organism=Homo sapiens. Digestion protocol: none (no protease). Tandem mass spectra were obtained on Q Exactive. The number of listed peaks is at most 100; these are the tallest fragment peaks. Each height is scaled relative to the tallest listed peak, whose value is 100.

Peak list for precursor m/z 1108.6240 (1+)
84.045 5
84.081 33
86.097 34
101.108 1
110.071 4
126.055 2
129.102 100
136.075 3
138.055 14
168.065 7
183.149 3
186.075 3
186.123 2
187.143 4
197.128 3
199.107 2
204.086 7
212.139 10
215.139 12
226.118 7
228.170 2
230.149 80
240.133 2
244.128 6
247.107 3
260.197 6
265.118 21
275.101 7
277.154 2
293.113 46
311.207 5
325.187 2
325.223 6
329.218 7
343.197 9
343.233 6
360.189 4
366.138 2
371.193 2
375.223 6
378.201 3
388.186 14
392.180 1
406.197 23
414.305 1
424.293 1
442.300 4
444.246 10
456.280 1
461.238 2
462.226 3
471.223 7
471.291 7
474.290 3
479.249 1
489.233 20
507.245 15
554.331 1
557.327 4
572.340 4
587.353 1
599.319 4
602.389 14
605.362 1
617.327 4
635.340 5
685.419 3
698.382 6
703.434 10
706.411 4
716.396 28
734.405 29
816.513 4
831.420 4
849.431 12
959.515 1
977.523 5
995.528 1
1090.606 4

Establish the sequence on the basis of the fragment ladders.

In neutral form, the 1+ precursor at m/z 1108.6240 has a mass of 1107.617 Da.

Reading the y ions from the C-terminus, with water plus a proton (19.018) as the start:
y2 260.197: +241.179 = a gap consistent with K + L/I
y3 375.223: +115.026 = D
y4 474.290: +99.067 = V
y5 602.389: +128.099 = K
y6 703.434: +101.045 = T
y7 816.513: +113.079 = L/I
From: last y ion; to: whole peptide (MH+); difference: 292.11 = a gap consistent with E + Y

b series, read from the N-terminus, starting from a proton (1.007):
b2 293.113: +292.106 = a gap consistent with E + Y
b3 406.197: +113.084 = L/I
b4 507.245: +101.048 = T
b5 635.340: +128.095 = K
b6 734.405: +99.065 = V
b7 849.431: +115.026 = D
b8 977.523: +128.092 = K
The gap from the last b ion to the whole peptide (MH+, less water) is 113.09, which corresponds to L/I

From these steps alone: (292.106 Da)LTKVDKL. L stands for leucine or isoleucine, which have the same mass.

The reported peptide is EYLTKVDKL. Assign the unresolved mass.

EY accounts for the 292.106 gap (calc. 292.106).
The peptide's calculated mass is 1107.618 Da.

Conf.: confident
Marked peaks: 84.045 is immonium E-18, 84.081 is immonium K-17, 86.097 is immonium L/I, 101.108 is immonium K, 136.075 is immonium Y, 187.143 is internal-LT-28, 197.128 is internal-LT-18, 212.139 is internal-TK-18, 215.139 is internal-LT, 228.170 is internal-KV, 230.149 is internal-TK, 244.128 is internal-DK, 260.197 is y2, 265.118 is a2, 277.154 is internal-YL, 293.113 is b2, 311.207 is internal-TKV-18, 325.223 is internal-LTK-18, 329.218 is internal-TKV, 343.197 is internal-KVD, 343.233 is internal-LTK, 375.223 is y3, 378.201 is a3, 406.197 is b3, 442.300 is internal-LTKV, 444.246 is internal-TKVD, 456.280 is y4-18, 471.291 is internal-KVDK, 474.290 is y4, 479.249 is a4, 489.233 is b4-18, 507.245 is b4, 602.389 is y5, 617.327 is b5-18, 635.340 is b5, 685.419 is y6-18, 703.434 is y6, 706.411 is a6, 716.396 is b6-18, 734.405 is b6, 816.513 is y7, 831.420 is b7-18, 849.431 is b7, 959.515 is b8-18, 977.523 is b8, 1090.606 is prec-18